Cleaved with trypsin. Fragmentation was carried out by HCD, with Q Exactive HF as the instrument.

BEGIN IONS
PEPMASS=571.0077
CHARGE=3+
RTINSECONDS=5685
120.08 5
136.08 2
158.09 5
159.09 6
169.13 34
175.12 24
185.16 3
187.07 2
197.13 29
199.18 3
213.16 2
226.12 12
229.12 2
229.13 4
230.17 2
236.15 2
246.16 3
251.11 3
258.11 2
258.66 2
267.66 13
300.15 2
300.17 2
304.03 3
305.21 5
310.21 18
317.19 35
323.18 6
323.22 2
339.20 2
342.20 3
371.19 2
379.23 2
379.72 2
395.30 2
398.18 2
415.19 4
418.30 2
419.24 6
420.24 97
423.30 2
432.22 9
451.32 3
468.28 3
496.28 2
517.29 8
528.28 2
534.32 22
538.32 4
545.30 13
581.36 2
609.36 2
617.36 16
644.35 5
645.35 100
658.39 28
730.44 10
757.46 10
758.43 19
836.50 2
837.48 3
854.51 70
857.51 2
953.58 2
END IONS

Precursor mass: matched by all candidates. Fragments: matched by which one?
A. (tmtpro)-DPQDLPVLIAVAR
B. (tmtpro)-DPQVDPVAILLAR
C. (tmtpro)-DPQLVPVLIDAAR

(tmtpro)-DPQLVPVLIDAAR, labeled C. Compare the matched b and y ions: 5 for A, 5 for B and 15 for C.

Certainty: 99%
Fragment assignments:
645.35: b3
420.24: b1
854.51: y8
317.19: y3
169.13: int. VP-CO
197.13: int. VP
658.39: y6
175.12: y1
758.43: b4
310.21: int. LVP
617.36: a3
545.30: y5
226.12: int. PQ
730.44: a4
757.46: y7
432.22: y4
517.29: b2
158.09: y1-NH3
305.21: cleaved tag
538.32: int. PVLID
229.13: y2-NH3
415.19: y4-NH3
342.20: int. LID
246.16: y2
185.16: int. LV-CO
837.48: y8-NH3
300.17: y3-NH3
953.58: y9
300.15: int. IDA
258.11: int. DAA
857.51: b5
187.07: int. DA
371.19: int. IDAA
339.20: int. PQL
423.30: int. PVLI
229.12: int. ID
528.28: y5-NH3
609.36: int. PVLIDA
836.50: y8-H2O
213.16: int. LV
379.23: y7²⁺